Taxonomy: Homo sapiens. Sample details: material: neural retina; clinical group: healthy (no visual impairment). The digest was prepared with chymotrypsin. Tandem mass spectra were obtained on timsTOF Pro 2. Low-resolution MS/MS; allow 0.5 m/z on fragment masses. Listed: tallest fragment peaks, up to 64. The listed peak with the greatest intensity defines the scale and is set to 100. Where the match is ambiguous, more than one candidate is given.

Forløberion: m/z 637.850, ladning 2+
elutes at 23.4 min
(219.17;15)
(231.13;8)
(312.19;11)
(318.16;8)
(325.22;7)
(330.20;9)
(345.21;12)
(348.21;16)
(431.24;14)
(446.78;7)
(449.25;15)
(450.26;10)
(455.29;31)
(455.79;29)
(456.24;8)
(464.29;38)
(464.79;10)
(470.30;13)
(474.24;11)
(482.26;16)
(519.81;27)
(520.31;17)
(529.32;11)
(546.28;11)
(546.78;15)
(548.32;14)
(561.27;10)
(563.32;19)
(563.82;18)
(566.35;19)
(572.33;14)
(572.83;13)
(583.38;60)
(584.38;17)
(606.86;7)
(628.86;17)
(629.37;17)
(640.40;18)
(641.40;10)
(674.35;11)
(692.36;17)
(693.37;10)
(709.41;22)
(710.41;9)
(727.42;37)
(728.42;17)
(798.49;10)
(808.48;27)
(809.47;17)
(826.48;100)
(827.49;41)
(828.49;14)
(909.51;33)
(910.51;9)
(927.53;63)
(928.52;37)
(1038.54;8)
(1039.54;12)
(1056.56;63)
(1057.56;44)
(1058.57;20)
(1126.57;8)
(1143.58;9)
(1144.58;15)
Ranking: {"KVNQIGSVTESL": "tentative, 50%", "KVNQIGSVTESI": "tentative, 50%"}
I/L variants: identical fragment masses.
Neutral mass: 1273.685 Da
Ion assignments for the first candidate: 219.17 y2, 325.22 b3-NH3, 330.20 y3-H2O, 348.21 y3, 431.24 y4-H2O, 449.25 y4, 464.29 b9++, 470.30 b4, 548.32 y5, 566.35 b5-NH3, 583.38 b5, 584.38 b5 isotope, 628.86 p-H2O++, 640.40 b6, 674.35 y7-H2O, 692.36 y7, 709.41 b7-H2O, 727.42 b7, 728.42 b7 isotope, 798.49 a8, 808.48 b8-H2O, 826.48 b8, 827.49 b8 isotope, 909.51 b9-H2O, 927.53 b9, 928.52 b9 isotope, 1038.54 b10-H2O, 1039.54 b10-NH3, 1056.56 b10, 1057.56 b10 isotope, 1126.57 b11-NH3, 1143.58 b11